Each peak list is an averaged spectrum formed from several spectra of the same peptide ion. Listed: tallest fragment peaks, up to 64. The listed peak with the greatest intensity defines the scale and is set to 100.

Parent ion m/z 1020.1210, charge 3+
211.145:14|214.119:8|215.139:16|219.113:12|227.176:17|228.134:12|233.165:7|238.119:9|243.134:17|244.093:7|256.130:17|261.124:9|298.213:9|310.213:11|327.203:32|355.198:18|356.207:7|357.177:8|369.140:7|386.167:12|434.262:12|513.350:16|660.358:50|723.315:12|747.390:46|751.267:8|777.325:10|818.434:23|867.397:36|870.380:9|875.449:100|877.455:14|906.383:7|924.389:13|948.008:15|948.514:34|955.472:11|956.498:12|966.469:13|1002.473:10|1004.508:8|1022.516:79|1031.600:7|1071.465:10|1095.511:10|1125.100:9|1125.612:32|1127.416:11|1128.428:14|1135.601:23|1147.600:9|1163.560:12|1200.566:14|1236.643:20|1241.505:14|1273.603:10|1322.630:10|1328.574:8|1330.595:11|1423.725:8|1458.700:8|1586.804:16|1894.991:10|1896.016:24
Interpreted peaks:
m/z 875.449: y9
m/z 1022.516: y10
m/z 660.358: y6
m/z 747.390: y7
m/z 1135.601: y11
m/z 818.434: y8
m/z 1236.643: y12
m/z 256.130: int(ASP)
m/z 215.139: int(TL)
m/z 924.389: b8
m/z 434.262: y4
m/z 386.167: b4
m/z 723.315: int(PSPYMF)
m/z 777.325: b7
m/z 1071.465: b9
m/z 261.124: int(PY)
m/z 238.119: int(ASP-H2O)
m/z 1004.508: y10-H2O
m/z 369.140: b4-NH3
m/z 244.093: int(QD)
m/z 906.383: b8-H2O
Proposed sequence: SNPSPYMFFMQDN[Deamidated]DFTLFGASPESSLK - confident
PTMs: deamidation on N13 | Elemental formula: C138H196N30O45S2 | Calculated mass: 3057.3412 Da | Share of listed intensity explained: 46% | Bonds covered: 12 of 26

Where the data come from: Species sampled: Escherichia coli. The peptide ions were fragmented by HCD.